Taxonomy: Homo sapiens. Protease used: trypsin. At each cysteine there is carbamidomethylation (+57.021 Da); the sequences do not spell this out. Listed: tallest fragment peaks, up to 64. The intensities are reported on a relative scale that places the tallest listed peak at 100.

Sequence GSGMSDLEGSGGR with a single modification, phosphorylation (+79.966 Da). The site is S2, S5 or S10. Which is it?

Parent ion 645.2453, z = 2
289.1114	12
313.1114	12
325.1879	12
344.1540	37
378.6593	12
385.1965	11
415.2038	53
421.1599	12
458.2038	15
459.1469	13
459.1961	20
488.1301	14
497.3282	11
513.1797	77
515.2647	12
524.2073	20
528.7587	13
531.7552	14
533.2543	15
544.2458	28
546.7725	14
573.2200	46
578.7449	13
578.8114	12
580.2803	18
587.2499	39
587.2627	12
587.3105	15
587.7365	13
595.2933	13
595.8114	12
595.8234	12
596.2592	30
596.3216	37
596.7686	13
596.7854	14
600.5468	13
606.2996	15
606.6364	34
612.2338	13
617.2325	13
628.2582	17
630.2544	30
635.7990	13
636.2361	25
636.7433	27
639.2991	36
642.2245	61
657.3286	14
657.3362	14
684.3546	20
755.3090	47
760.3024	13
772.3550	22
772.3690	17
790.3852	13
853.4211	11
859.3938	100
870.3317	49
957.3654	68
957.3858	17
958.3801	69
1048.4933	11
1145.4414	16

The site is S10, that is, GSGMSDLEGS[+79.9663]GGR. Compatible with y5 at 513.1797, y6 at 642.2245 and y8 at 870.3317: S10. Not compatible: S5. The ions y5 at 513.1797, y6 at 642.2245 and y9 at 957.3654 fit S10 and not S2.

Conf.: 0.99
Explained peaks:
m/z 859.3938: y9-H3PO4
m/z 513.1797: y5
m/z 957.3654: y9
m/z 642.2245: y6
m/z 415.2038: y5-H3PO4
m/z 870.3317: y8
m/z 755.3090: y7
m/z 573.2200: y11²⁺
m/z 596.2592: prec-H3PO4²⁺
m/z 630.2544: b7-H2O
m/z 544.2458: y6-H3PO4
m/z 636.7433: prec-H2O²⁺+i
m/z 636.2361: prec-H2O²⁺
m/z 772.3550: y8-H3PO4
m/z 1145.4414: y11
m/z 657.3286: y7-H3PO4